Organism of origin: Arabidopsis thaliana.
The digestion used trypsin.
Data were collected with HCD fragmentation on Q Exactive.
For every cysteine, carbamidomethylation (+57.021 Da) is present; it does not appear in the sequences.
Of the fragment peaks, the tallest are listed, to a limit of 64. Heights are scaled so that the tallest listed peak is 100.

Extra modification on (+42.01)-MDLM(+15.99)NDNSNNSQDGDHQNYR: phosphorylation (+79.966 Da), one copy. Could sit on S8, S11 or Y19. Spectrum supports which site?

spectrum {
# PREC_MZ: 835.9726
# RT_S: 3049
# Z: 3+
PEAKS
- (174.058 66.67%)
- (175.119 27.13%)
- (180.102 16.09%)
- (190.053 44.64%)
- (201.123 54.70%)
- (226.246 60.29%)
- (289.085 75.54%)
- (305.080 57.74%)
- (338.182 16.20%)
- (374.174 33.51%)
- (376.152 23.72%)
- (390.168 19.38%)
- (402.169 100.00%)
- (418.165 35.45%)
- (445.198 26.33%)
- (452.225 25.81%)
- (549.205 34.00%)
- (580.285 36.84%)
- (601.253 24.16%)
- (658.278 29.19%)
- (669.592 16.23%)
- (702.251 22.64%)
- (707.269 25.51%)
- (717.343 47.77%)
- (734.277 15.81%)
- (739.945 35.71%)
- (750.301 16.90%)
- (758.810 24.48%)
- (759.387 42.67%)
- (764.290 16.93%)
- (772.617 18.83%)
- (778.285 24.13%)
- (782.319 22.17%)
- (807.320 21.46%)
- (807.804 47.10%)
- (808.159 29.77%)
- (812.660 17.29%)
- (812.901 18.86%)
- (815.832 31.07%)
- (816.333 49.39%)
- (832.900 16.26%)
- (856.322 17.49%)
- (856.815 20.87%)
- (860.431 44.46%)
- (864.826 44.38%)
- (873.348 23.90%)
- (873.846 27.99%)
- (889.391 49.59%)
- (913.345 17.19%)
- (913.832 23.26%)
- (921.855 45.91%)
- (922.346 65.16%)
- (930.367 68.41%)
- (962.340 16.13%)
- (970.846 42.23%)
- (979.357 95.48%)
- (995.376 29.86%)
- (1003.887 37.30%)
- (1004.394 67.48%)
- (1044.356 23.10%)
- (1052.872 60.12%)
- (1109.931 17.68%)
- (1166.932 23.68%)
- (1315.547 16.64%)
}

Compatible with y11^2 at 707.269 and y12^2 at 764.290: S11. Not compatible: S8. What is seen for y4 at 580.285, y5 at 717.343 and y7 at 889.391 fits S11 and does not fit Y19. The modification lies on S11, hence (+42.01)-MDLM(+15.99)NDNSNNS(+79.97)QDGDHQNYR.

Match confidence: 95%
Peak annotations:
174.06 → b1
175.12 → y1
289.09 → b2
338.18 → y2
374.17 → a3
376.15 → internal DLM(+15.99)
402.17 → b3
445.20 → y7^2
452.23 → y3
549.21 → b4
580.29 → y4
601.25 → y10-H3PO4^2
658.28 → y11-H3PO4^2
702.25 → y17^3
707.27 → y11^2
717.34 → y5
739.95 → y18^3
758.81 → y13-H3PO4^2
764.29 → y12^2
778.29 → y19^3
807.80 → y13^2
815.83 → y14-H3PO4^2
816.33 → y14-H3PO4^2 M+1
864.83 → y14^2
873.35 → y15-H3PO4^2
873.85 → y15-H3PO4^2 M+1
889.39 → y7
913.83 → y15-NH3^2
930.37 → y16-H3PO4^2
970.85 → y16-NH3^2
979.36 → b8
1003.89 → y17-H3PO4^2
1004.39 → y17-H3PO4^2 M+1
1044.36 → y17-NH3^2
1052.87 → y17^2
1166.93 → y19^2
1315.55 → y11-H3PO4